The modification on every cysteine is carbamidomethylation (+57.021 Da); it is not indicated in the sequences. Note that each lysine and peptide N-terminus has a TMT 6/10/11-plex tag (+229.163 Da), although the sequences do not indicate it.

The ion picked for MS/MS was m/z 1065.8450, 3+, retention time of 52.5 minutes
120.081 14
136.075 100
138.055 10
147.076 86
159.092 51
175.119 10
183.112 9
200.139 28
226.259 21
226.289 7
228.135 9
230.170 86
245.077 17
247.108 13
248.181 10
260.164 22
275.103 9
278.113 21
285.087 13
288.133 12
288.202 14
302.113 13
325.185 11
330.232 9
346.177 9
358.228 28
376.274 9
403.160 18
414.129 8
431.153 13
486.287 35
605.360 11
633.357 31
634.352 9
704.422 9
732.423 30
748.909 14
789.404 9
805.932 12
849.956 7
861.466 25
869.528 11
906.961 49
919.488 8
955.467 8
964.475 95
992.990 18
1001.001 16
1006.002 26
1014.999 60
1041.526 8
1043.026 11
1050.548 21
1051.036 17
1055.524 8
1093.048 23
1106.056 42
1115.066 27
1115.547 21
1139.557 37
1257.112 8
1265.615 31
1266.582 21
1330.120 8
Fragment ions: 147.076 (y1 +Q); 358.228 (b1 +Q); 486.287 (b2 +Q); 633.357 (b3 +F); 732.423 (b4 +V); 861.466 (b5 +E); 1139.557 (b7 +YD); 748.909 (b8++ +K); 805.932 (b9++ +N); 906.961 (b11++ +SD); 964.475 (b12++ +D); 1014.999 (b13++ +T); 1115.066 (b15++ +VT); 1265.615 (b17++ +WD); 1330.120 (b18++ +E); 955.467 (b12-H2O++); 1006.002 (b13-H2O++); 1055.524 (b14-H2O++); 1106.056 (b15-H2O++); 330.232 (a1); 605.360 (a3); 200.139 (int. NI-CO); 228.135 (int. NI); 245.077 (int. DE); 278.113 (int. YN); 288.133 (int. TW); 302.113 (int. WD); 403.160 (int. TWD); 431.153 (int. WDE); 120.081 (imm. F); 136.075 (imm. Y); 159.092 (imm. W); 230.170 (cleaved tag)
Candidates:
1. QQFVEYDKNSDDTVTWDEYNIQ (confidence 0.99)
Theoretical neutral mass: 3194.5086 Da; Cleavages seen: 15 of 21; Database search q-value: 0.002; Protein match: Reticulocalbin-2 (RCN2, Q14257); Organism: Homo sapiens; Termini: one end was not made by the enzyme; Order not fixed by the main ion series: Y6-D7, S10-D11, V14-T15, W16-D17, Y19-I21

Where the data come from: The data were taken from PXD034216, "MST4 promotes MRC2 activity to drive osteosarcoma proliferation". This one is from Homo sapiens. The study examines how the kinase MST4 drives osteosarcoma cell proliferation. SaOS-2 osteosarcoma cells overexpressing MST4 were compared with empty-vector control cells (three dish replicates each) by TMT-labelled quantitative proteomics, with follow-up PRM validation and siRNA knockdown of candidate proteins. Digestion: trypsin. Instrument used: Orbitrap Fusion. Fragmentation used: HCD.